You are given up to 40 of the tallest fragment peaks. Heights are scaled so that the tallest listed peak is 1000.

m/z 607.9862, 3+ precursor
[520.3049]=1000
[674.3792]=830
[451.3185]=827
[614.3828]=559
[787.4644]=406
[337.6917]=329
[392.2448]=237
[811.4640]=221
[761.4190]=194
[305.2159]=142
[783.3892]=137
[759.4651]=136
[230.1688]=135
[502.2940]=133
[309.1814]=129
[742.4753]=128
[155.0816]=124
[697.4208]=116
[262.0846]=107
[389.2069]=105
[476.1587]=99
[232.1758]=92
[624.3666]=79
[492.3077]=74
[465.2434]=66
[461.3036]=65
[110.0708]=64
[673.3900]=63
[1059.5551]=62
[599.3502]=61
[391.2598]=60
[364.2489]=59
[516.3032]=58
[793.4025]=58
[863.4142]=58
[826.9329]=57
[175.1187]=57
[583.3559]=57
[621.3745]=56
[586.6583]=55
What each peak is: 451.32 -> y1 | 614.38 -> y2 | 761.42 -> y3 | 392.24 -> b1 | 520.30 -> b2 | 674.38 -> b4 | 787.46 -> b5 | 697.42 -> y3-CH4SO | 811.46 -> y4-CH4SO | 502.29 -> b2-H2O | 599.35 -> b3-H2O | 364.25 -> a1 | 492.31 -> a2 | 759.47 -> a5 | 586.66 -> prec-CH4SO^3 | 155.08 -> PG internal | 262.08 -> NM[Oxidation] internal | 305.22 -> intact tag
Best hit: [TMTpro]-SQPGLC[Carbamidomethyl]NM[Oxidation]YK[TMTpro]
Posterior probability: 99%
Molecular formula: C66[13C]14H130N16[15N]4O23S2
Precursor mass error: -2.3 ppm
Bond coverage: 7 of 9
Protein match: Isoform 3 of Myelin basic protein (MBP, P02686-3)
Residues: 76-85
Neutral mass: 1820.937 Da

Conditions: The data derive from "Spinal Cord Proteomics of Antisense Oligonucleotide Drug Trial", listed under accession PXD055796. Sample source (organism): Homo sapiens. Experimental condition: run type: fraction series; material: spinal cord tissue; extract: high-pH reversed-phase peptide fraction; fraction: 05. For digestion, trypsin was used. How were the spectra acquired? On Orbitrap Astral, using HCD.